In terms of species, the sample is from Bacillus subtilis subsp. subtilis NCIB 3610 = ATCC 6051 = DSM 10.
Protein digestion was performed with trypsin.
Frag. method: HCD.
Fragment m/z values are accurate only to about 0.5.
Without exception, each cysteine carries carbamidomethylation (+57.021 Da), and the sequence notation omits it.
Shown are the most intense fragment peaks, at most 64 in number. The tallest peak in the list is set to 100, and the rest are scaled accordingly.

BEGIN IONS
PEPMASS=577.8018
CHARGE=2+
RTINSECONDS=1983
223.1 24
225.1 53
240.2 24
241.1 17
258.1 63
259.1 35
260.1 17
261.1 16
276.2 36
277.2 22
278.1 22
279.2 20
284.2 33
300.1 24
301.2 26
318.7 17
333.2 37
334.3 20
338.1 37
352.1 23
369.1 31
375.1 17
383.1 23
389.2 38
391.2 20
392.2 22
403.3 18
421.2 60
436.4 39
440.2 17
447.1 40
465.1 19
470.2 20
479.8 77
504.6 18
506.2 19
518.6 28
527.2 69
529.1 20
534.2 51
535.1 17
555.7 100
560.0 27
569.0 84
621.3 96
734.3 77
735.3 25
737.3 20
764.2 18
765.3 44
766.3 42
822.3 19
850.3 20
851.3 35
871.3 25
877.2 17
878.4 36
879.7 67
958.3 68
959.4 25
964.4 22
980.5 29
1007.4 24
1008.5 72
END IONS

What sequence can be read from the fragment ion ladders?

The precursor sits at m/z 577.8018 with charge 2+, so the neutral mass is 1153.589 Da.

y series, read from the C-terminus, starting from water plus a proton (19.018):
y2 333.2: +314.2 = a gap (could be K/Q + W, in either order)
y3 447.1: +113.9 = N
y4 534.2: +87.1 = S
y5 621.3: +87.1 = S
y6 734.3: +113.0 = L/I
y7 871.3: +137.0 = H
y8 958.3: +87.0 = S
MH+ minus the last y ion: 196.3 = a gap (could be P + V, in either order)

Take a proton (1.007) as the start and read the b series from the N-terminus:
b ion 284.2: +283.2 = a gap (could be P + W, in either order)
b ion 421.2: +137.0 = H
b ion 822.3: +401.1 = a gap, left open
b ion 1008.5: +186.2 = W
Subtract the last b ion from the whole peptide (MH+, less water): 128.1 = K/Q

Putting the steps together: <gap 196.3>SHLSSNW(K/Q). This is not a full sequence. Leu and Ile weigh the same, so both are written L.

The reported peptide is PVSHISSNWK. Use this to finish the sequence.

PV accounts for the 196.3 gap (calc. 196.121).
Whole peptide: calculated 1153.588 Da, measured 1153.589.

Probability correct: 0.99
Labelled peaks: 333.2 y2; 447.1 y3; 534.2 y4; 621.3 y5; 734.3 y6; 871.3 y7; 436.4 y7²⁺; 958.3 y8; 479.8 y8²⁺; 284.2 b3; 421.2 b4; 822.3 b8; 1008.5 b9; 980.5 a9; 569.0 parent-H2O²⁺; 535.1 y4 M+1; 735.3 y6 M+1; 959.4 y8 M+1